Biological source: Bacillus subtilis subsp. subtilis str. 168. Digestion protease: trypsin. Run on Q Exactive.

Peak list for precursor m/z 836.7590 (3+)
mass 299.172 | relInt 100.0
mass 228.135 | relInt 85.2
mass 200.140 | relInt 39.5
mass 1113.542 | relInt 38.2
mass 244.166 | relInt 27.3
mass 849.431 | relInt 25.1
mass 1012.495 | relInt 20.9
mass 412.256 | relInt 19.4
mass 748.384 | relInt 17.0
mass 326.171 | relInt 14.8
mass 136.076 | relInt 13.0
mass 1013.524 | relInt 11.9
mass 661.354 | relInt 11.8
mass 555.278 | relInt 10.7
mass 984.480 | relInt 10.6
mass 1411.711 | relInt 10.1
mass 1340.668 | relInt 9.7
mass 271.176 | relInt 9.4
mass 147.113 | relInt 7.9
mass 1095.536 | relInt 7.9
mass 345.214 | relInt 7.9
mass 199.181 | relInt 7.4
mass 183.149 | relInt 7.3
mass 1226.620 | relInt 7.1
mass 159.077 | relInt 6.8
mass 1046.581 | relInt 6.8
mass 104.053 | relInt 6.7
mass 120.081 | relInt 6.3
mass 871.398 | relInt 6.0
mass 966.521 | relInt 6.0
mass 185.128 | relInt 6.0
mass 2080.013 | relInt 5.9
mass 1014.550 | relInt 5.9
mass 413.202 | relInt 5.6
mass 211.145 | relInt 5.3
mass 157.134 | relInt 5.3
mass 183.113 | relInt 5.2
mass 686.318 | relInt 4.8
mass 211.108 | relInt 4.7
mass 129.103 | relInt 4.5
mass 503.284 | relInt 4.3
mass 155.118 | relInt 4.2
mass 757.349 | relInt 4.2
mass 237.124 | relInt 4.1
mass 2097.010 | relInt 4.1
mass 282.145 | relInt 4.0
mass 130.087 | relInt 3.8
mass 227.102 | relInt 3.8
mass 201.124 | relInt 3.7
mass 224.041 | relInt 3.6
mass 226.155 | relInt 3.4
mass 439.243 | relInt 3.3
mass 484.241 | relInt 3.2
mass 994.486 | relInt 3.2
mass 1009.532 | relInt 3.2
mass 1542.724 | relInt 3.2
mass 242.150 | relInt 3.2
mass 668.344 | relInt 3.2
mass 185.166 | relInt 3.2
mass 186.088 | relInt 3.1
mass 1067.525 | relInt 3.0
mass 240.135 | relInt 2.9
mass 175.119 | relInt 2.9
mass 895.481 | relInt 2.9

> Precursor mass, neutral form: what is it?
By the relation M = (m/z − 1.00728) × 3, M is 2507.255 Da.

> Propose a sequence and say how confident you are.
1. NLALPLDSAAMANLTYTSGTTGTPK (0.99)

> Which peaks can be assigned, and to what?
  104.05 imm(M)
  129.10 y1-H2O
  130.09 y1-NH3
  136.08 imm(Y)
  147.11 y1
  157.13 int LA-CO
  159.08 int SA
  183.15 int LP-CO
  185.13 int LA
  186.09 int AN
  200.14 a2
  211.11 b2-NH3
  211.15 int LP
  226.16 y2-H2O
  228.14 b2
  244.17 y2
  271.18 a3
  282.15 b3-NH3
  299.17 b3
  326.17 int PLD
  345.21 y3
  412.26 b4
  413.20 int PLDS
  484.24 int PLDSA
  503.28 y5
  555.28 int PLDSAA
  661.35 y7
  748.38 y8
  849.43 y9
  895.48 b9
  966.52 b10
  994.49 y10-H2O
  1012.50 y10
  1095.54 y11-H2O
  1113.54 y11
  1226.62 y12
  1340.67 y13
  1411.71 y14
  2097.01 y21

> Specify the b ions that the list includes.
b2, b3, b4, b9 and b10.

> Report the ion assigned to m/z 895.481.
That peak, m/z 895.481, is b9: the first 9 residues (NLALPLDSA), charge 1+.